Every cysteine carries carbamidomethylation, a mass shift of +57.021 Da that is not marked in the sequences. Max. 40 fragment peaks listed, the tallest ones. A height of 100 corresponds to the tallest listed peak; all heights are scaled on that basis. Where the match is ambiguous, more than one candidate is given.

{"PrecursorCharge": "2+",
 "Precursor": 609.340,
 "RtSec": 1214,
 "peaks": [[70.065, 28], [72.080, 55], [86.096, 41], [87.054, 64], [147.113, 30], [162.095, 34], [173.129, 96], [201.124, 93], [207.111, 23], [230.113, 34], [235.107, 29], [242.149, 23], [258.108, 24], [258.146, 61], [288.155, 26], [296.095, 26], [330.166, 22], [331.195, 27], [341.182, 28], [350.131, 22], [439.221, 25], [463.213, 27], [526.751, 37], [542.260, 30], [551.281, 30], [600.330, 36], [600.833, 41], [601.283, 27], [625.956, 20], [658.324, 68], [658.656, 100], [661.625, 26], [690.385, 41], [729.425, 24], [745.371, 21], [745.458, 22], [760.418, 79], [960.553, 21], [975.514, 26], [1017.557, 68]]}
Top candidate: SLSAVASELVNK
Estimated probability: 90%
Formula: C52H92N14O19
Theoretical neutral mass: 1216.6663 Da
Bonds covered: 5 of 11
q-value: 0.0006
Measured neutral mass: 1216.665 Da
Residues whose order the peaks leave open: S1-L2, A4-V5, A6-E8, L9-N11
Fragment ions:
immonium V 72.080
immonium L/I 86.096
immonium N 87.054
y1 147.113
a2 173.129
b2 201.124
int AVA 242.149
int SAV 258.146
b3 288.155
int SEL 330.166
b4-H2O 341.182
p-H2O 2+ 600.330
p-NH3 2+ 600.833
b8 745.371
y7 760.418
y10 1017.557

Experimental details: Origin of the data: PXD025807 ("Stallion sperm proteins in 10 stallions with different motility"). The sample analysed here came from Equus caballus. Conditions of this sample: material: spermatozoa; method: reversed-phase UHPLC, positive ESI, Q-TOF, auto MS/MS, label-free. Proteins were digested with trypsin. Peptide fragmentation: CID.